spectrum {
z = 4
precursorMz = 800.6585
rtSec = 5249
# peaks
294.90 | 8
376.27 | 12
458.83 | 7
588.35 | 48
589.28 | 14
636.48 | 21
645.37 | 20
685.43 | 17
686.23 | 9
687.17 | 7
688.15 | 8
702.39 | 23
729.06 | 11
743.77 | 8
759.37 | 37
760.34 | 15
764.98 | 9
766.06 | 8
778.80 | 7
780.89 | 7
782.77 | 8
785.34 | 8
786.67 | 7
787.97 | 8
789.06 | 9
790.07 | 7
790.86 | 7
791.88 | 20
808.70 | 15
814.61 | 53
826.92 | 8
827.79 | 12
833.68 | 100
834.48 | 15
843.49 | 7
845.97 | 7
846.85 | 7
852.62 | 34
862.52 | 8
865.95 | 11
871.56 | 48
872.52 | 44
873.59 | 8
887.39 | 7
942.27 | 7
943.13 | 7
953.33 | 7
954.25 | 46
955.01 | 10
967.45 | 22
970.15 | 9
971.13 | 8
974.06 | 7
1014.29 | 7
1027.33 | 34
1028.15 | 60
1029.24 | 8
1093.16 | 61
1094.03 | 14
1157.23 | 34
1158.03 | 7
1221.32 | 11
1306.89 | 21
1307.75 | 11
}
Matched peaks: 376.27 y1 | 588.35 y3 | 294.90 y3^2+ | 645.37 y4 | 702.39 y5 | 759.37 y6 | 887.39 y7 | 729.06 y11^2+ | 458.83 b4^2+ | 743.77 b8^2+ | 808.70 b9^2+ | 954.25 b11^2+ | 1027.33 b12^2+ | 1093.16 b13^2+ | 1157.23 b14^2+ | 1221.32 b15^2+ | 1306.89 b18^2+ | 685.43 y5-NH3 | 589.28 y3 13C | 760.34 y6 13C
Peptide: [TMT6plex]-TK[TMT6plex]IDC[Nethylmaleimide]DNLEQYFMQQGGGPDK[TMT6plex]
Conf.: near certain, 99%
Modified residues: a TMT 6/10/11-plex tag on the N-terminus, a TMT 6/10/11-plex tag on K2, N-ethylmaleimide on C5 and a TMT 6/10/11-plex tag on K21
Formula: C131[13C]12H222N31[15N]3O44S2
Calculated mass: 3198.5934 Da
Backbone bonds with an ion: 13 of 20
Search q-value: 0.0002
Protein: ATP-dependent RNA helicase DDX1 (Ddx1, Q91VR5)
Position in protein: 515-535
Order not shown by the fragments: T1-D4, C5-L8, P19-D20

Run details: Taxonomy: Mus musculus. Protease used: trypsin. Peptides were fragmented with CID and the spectra were recorded on LTQ Orbitrap Velos. The fragment scans are low resolution (about ±0.5 m/z).